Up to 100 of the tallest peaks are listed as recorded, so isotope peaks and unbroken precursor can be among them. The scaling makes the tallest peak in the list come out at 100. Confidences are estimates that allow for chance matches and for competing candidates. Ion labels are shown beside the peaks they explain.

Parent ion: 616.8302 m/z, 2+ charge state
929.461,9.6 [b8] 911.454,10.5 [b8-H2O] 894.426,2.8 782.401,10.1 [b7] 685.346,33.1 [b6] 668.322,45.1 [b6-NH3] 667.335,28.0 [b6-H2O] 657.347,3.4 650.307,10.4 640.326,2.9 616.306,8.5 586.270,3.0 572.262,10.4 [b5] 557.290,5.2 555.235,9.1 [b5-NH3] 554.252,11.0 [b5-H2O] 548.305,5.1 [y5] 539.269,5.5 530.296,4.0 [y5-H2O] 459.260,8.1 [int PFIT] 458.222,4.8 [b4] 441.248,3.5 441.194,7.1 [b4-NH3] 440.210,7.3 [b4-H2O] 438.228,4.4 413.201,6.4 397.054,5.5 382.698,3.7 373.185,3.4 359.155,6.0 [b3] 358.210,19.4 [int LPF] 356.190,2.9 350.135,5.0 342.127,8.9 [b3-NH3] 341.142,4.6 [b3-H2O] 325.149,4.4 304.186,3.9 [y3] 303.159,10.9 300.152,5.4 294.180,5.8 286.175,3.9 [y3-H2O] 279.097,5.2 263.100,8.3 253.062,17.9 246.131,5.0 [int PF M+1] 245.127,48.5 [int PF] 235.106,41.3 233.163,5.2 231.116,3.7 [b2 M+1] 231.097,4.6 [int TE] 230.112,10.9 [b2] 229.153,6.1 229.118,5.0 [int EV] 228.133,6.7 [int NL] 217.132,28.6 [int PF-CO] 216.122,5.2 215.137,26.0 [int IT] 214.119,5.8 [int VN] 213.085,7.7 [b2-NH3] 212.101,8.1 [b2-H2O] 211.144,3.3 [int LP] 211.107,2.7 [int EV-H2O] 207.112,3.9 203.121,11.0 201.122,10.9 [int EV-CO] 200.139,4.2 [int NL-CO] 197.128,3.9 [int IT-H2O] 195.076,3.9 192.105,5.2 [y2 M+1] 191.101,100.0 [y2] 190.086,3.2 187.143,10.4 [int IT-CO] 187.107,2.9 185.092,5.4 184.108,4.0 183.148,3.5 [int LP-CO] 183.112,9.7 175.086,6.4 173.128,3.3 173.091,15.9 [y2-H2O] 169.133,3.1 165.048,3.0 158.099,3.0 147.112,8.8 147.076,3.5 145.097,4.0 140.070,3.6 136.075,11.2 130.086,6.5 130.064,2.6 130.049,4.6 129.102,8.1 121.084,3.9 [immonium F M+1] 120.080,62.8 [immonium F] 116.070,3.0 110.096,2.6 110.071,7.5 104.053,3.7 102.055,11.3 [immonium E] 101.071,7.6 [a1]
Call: QTEVNLPFITA, 99%
Error: +0.8 ppm | Intensity explained: 67% | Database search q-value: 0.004 | Source protein: Hsp70 family ATPase (DASC09_040250, A0AAV5QP65) | Peptide ends: one end was not made by the enzyme | Order taken from the database: Q1-T2, T10-A11

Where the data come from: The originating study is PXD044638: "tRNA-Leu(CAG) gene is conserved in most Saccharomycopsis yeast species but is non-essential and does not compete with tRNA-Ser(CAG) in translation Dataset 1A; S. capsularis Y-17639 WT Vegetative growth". Sample species: Saccharomycopsis capsularis. Conditions of this sample: strain: NRRL Y-17639; genotype: wild type; material: cells; medium: YPD agar; time: vegetative growth, 3 days. The proteins underwent trypsin digestion. The instrument was Q Exactive. Note that fragments of known charge are reported as if singly charged.